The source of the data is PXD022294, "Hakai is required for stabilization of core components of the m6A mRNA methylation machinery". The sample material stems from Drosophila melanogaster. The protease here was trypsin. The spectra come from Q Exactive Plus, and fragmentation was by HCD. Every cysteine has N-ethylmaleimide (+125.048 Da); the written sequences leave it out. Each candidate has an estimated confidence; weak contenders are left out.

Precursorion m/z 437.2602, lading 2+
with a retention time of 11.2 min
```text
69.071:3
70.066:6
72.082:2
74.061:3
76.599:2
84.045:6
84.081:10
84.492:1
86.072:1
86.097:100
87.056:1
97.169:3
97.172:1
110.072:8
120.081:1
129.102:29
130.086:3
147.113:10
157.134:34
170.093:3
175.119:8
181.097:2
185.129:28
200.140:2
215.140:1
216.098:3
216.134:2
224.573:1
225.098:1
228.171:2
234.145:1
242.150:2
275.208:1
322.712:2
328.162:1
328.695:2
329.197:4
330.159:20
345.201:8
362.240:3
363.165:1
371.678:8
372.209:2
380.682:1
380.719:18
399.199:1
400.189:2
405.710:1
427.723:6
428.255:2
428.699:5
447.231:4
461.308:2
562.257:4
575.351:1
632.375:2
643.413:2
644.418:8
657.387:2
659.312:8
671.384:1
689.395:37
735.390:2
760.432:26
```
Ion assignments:
147.113	y(1)
275.208	y(2)
362.240	y(3)
461.308	y(4)
575.351	y(5)
632.375	y(6)
689.395	y(7)
345.201	y(7)^2
760.432	y(8)
380.719	y(8)^2
185.129	b(2)
242.150	b(3)
129.102	y(1)-H2O
130.086	y(1)-NH3
671.384	y(7)-H2O
372.209	y(8)-NH3^2
157.134	a(2)
428.255	parent-H2O^2
216.134	internal SK
328.162	internal GGNV
72.082	imm V
84.081	imm K-NH3
86.097	imm L/I
87.056	imm N
Shortlist: {"IAGGNVSKK": "very high, 99%"}
Formula: C37H68N12O12
Monoisotopic mass: 872.5080 Da
Intensity explained: 69%
Taxon: Drosophila melanogaster
Measured neutral mass: 872.506 Da
Stretches of unproven order: none